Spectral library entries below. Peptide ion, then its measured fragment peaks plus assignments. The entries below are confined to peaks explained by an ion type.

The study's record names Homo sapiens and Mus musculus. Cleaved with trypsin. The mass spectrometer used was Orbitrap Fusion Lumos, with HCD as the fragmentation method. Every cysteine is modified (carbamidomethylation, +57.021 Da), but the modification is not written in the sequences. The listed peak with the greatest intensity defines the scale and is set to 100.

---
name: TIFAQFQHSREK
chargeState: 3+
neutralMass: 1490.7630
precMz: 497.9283
mzs: [147.11, 187.14, 191.12, 200.10, 215.14, 219.11, 258.15, 276.16, 347.17, 432.26, 466.24, 494.24, 519.29, 521.27, 521.76, 530.27, 557.28, 565.79, 630.32, 630.81, 638.34, 639.32, 656.35, 695.87, 767.38, 784.41, 914.45, 931.47, 1042.51, 1059.53]
intensities: [3, 97, 5, 2, 13, 3, 1, 1, 8, 2, 5, 2, 8, 5, 8, 9, 2, 20, 8, 10, 1, 100, 12, 3, 2, 9, 1, 15, 1, 5]
ion: ["y1+", "a2+", "int FA-CO", "int AQ", "b2+", "int FA", "y2-H2O+", "y2+", "int FAQ", "y3+", "y7++", "int FAQF", "y4+", "y8-H2O++", "b9-H2O++", "y8++", "y9-NH3++", "y9++", "y10-H2O++", "y10-NH3++", "y5-H2O+", "y10++", "y5+", "y11++", "y6-NH3+", "y6+", "y7-NH3+", "y7+", "b9-H2O+", "y8+"]
Confidence: almost certain, 99%

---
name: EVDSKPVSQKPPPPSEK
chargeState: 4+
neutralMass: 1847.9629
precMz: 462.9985
mzs: [147.11, 169.13, 197.13, 201.12, 211.11, 216.10, 216.13, 258.15, 276.16, 296.12, 314.14, 326.13, 327.68, 344.19, 363.19, 376.20, 412.22, 413.17, 430.91, 441.25, 442.23, 460.24, 539.29, 540.31, 540.96, 547.80, 557.29, 589.31, 637.36, 637.84, 645.86, 654.35, 733.39, 737.38, 751.40, 879.49, 952.47]
intensities: [18, 9, 6, 33, 20, 12, 16, 11, 9, 7, 6, 9, 9, 5, 20, 49, 8, 7, 5, 6, 7, 76, 6, 19, 10, 9, 51, 52, 12, 11, 33, 40, 7, 9, 100, 6, 7]
ion: ["y1+", "int PV-CO", "int PV", "a2+", "b2-H2O+", "int SQ", "int SK", "y2-H2O+", "y2+", "int PSE-H2O", "int PSE", "b3-H2O+", "y6++", "int SQK", "y3+", "y7++", "int PVSQ", "b4-H2O+", "y12+++", "int SQKP", "y4-H2O+", "y4+", "y5-H2O+", "int PVSQK", "y15+++", "y10++", "y5+", "b11-H2O++", "int PVSQKP", "b12-H2O++", "y12++", "y6+", "y7-H2O+", "b7-H2O+", "y7+", "y8+", "b9-H2O+"]
Confidence: almost certain, 99%